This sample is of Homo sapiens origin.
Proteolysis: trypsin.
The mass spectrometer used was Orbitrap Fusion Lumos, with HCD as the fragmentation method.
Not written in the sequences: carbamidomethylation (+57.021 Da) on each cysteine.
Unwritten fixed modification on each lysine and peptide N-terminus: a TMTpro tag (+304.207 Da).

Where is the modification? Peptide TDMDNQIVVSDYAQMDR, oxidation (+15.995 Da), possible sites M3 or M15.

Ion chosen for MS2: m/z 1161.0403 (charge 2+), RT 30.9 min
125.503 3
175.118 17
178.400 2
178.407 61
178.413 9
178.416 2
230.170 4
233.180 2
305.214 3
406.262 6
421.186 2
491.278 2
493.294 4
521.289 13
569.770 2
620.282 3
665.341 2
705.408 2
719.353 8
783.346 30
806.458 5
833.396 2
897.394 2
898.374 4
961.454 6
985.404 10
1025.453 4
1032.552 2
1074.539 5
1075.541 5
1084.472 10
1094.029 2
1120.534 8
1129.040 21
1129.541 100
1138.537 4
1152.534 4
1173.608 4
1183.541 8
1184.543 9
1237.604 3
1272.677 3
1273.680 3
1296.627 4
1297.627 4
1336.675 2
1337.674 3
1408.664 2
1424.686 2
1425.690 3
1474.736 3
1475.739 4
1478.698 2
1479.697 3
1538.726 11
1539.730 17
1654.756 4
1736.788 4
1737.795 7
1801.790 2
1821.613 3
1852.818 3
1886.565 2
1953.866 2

There is a fit between b4+ at 783.346, y8+ at 985.404 and b11+ at 1538.726 and M3, and none between b4+ at 783.346, y8+ at 985.404 and b11+ at 1538.726 and M15. Site assignment: M3 (TDM[+15.9949]DNQIVVSDYAQMDR).

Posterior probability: 0.99
Fragment annotation: 175.118 y1+, 305.214 cleaved tag, 406.262 b1+, 421.186 y3+, 493.294 a2+, 521.289 b2+, 620.282 y5+, 719.353 b4-CH4SO+, 783.346 b4+, 833.396 b5-CH4SO+, 897.394 b5+, 898.374 y7+, 961.454 b6-CH4SO+, 985.404 y8+, 1025.453 b6+, 1074.539 b7-CH4SO+, 1075.541 b7-CH4SO+ isotope, 1084.472 y9+, 1120.534 b7-H2O+, 1129.040 precursor-CH4SO++, 1138.537 b7+, 1152.534 precursor-NH3++, 1173.608 b8-CH4SO+, 1183.541 y10+, 1184.543 y10+ isotope, 1237.604 b8+, 1272.677 b9-CH4SO+, 1273.680 b9-CH4SO+ isotope, 1296.627 y11+, 1297.627 y11+ isotope, 1336.675 b9+, 1337.674 b9+ isotope, 1424.686 y12+, 1425.690 y12+ isotope, 1474.736 b11-CH4SO+, 1475.739 b11-CH4SO+ isotope, 1538.726 b11+, 1539.730 b11+ isotope, 1736.788 y15-CH4SO+, 1737.795 y15-CH4SO+ isotope